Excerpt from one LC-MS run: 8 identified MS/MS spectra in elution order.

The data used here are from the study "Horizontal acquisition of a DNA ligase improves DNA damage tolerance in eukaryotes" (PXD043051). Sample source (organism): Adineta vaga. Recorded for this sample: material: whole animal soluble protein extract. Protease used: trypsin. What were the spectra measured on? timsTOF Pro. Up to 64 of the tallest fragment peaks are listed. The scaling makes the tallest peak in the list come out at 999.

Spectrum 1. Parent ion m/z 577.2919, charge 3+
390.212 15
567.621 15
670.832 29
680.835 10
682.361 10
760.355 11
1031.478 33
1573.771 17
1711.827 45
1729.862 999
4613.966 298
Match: RVDTARPSSPSADQSR (prob. 90%)
Theoretical neutral mass: 1728.8503 Da | Mass error: +2.0 ppm | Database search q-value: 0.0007
What each peak is:
ion	m/z
y_3	390.212
b_13^2	670.832
b_6-NH3	682.361
y_7	760.355
y_10	1031.478
y_15	1573.771
prec	1729.862

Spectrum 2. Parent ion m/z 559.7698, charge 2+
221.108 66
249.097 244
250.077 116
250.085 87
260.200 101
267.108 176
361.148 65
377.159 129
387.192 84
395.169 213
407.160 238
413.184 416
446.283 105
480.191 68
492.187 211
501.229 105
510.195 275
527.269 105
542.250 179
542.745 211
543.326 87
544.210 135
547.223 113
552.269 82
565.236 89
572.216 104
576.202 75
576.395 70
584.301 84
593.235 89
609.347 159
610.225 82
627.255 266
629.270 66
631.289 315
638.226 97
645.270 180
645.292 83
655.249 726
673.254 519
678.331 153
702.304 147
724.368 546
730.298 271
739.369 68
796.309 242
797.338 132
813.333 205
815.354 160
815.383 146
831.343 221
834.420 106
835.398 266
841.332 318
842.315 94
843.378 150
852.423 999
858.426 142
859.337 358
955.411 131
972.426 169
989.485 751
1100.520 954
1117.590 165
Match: EHQDYWIK (prob. 99%)
Theoretical neutral mass: 1117.5193 Da | Mass error: +5.2 ppm | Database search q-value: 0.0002
What each peak is:
ion	m/z
b_2-H2O	249.097
y_2	260.200
b_2	267.108
b_3-H2O	377.159
b_3	395.169
QDY internal	407.160
y_3	446.283
b_4-H2O	492.187
b_4	510.195
QDYW internal	593.235
y_4	609.347
b_5-H2O	655.249
b_5	673.254
y_5	724.368
a_6	831.343
y_6-H2O	834.420
y_6-NH3	835.398
b_6-H2O	841.332
b_6-NH3	842.315
y_6	852.423
b_6	859.337
b_7-NH3	955.411
b_7	972.426
y_7	989.485

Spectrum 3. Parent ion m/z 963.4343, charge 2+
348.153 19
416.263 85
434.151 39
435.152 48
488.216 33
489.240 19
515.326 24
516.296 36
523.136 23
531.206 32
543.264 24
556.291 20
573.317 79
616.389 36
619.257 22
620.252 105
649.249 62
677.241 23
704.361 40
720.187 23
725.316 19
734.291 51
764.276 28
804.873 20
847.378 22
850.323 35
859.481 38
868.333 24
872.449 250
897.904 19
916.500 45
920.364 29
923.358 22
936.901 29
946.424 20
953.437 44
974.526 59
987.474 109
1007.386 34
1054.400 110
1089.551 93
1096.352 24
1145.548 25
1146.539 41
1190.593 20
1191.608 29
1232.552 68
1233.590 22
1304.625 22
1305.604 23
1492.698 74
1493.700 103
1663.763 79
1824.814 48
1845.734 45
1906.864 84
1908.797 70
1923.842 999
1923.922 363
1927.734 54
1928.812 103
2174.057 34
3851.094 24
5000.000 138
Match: MMGNPYSSADPAMGPLMR (prob. 90%)
Theoretical neutral mass: 1924.8304 Da | Mass error: +12.3 ppm | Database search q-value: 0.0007
What each peak is:
ion	m/z
PYS internal	348.153
b_4	434.151
y_4	516.296
b_5	531.206
y_5-NH3	556.291
y_5	573.317
b_6-NH3	677.241
y_6	704.361
b_7-NH3	764.276
b_8-H2O	850.323
b_8	868.333
y_8	872.449
y_17^2	897.904
y_9	987.474
b_10	1054.400
y_11	1145.548
y_14	1492.698
y_14 13C	1493.700
y_16	1663.763

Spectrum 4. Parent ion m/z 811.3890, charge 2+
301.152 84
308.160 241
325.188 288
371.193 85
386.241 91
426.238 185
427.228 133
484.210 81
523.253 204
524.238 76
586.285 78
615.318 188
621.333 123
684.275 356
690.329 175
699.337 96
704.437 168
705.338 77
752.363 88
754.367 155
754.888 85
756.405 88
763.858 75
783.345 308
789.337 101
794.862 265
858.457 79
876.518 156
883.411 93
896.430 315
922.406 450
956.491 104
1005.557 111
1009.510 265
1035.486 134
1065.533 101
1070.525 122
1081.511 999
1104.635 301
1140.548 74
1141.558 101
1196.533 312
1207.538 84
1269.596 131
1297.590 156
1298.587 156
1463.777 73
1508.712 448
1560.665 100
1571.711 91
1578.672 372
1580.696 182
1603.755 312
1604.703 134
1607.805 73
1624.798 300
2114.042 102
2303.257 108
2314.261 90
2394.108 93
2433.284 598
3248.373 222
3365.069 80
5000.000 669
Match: NPITDPTMMTEMLK (prob. 99%)
Theoretical neutral mass: 1620.7561 Da | Mass error: +4.5 ppm | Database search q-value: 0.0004
What each peak is:
ion	m/z
b_3-NH3	308.160
b_3	325.188
b_4	426.238
b_5-H2O	523.253
b_5-NH3	524.238
y_5	621.333
y_6	752.363
y_13^2	754.367
y_7	883.411
y_9	1081.511
y_10	1196.533
y_11	1297.590
y_11 13C	1298.587

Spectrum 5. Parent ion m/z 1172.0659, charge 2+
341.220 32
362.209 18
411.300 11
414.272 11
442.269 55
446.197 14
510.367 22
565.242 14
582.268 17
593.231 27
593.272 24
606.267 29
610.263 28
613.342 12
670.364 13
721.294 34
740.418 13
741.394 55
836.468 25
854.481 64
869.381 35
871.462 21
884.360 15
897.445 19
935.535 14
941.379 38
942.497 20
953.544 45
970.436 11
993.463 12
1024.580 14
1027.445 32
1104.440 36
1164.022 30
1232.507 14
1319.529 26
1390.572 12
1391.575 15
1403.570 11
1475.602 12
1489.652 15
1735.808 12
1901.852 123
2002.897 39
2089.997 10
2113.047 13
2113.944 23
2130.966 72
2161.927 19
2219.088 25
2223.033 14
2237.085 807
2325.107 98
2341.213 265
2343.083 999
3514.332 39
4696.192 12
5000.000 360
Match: LVKTPMALVASQYGYDGNMER (prob. 90%)
Theoretical neutral mass: 2342.1399 Da | Mass error: -9.7 ppm | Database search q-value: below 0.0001
What each peak is:
ion	m/z
y_5	606.267
y_6	721.294
y_7	884.360
y_8	941.379
y_9	1104.440
y_10	1232.507
y_11	1319.529
y_12	1390.572
y_12 13C	1391.575
y_13	1489.652
y_17	1901.852
y_18	2002.897

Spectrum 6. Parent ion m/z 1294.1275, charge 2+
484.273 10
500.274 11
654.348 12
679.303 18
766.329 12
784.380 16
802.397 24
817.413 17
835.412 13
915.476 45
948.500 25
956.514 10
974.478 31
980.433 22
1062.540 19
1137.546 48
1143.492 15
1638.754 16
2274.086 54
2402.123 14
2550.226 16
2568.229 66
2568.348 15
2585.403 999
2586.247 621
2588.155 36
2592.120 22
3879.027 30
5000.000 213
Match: AIELGSTYIDSADIYGDNEELIGK picked at isotope +1 (prob. 90%)
Theoretical neutral mass: 2585.2385 Da
What each peak is:
ion	m/z
b_5	484.273
b_7-H2O	654.348
b_8-H2O	817.413
b_8	835.412
b_9	948.500
y_9	974.478
y_10	1137.546
y_15	1638.754
y_22	2402.123
prec	2586.247

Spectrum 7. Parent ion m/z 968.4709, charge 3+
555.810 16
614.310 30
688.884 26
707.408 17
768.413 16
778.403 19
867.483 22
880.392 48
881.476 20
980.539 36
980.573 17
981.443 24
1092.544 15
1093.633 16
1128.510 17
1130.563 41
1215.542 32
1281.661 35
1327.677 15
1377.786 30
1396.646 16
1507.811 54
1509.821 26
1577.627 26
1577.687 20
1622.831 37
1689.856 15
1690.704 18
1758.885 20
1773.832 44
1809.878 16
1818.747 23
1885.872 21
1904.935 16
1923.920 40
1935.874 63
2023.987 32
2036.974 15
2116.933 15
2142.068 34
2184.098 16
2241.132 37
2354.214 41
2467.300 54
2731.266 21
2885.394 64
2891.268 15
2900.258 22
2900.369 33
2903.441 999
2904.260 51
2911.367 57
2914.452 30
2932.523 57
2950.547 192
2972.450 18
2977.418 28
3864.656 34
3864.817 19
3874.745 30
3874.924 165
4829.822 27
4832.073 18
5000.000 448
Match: NYHLIFIDNPVGTGFSFTGNDQGYAR (prob. 90%)
Theoretical neutral mass: 2902.3675 Da | Mass error: +8.1 ppm | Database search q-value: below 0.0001
What each peak is:
ion	m/z
b_10^2	614.310
y_8	880.392
y_9	981.443
y_10	1128.510
b_9	1130.563
y_11	1215.542
y_15	1577.687
y_17	1773.832
b_17-H2O	1904.935
b_18	2023.987

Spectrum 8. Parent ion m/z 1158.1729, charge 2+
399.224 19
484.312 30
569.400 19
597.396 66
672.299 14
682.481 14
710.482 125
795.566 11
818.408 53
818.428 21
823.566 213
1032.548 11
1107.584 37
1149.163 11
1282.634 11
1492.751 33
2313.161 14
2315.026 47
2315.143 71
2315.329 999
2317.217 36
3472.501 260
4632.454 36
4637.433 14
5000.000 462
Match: IKELIILPIYSVLPSDM[+15.9949]QVK (prob. 90%)
Theoretical neutral mass: 2314.3222 Da | Mass error: +3.9 ppm | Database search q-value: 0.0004
What each peak is:
ion	m/z
b_4	484.312
a_5	569.400
b_5	597.396
a_6	682.481
b_6	710.482
a_7	795.566
b_7	823.566
y_9	1032.548
prec-H2O^2	1149.163
y_11	1282.634
prec	2315.329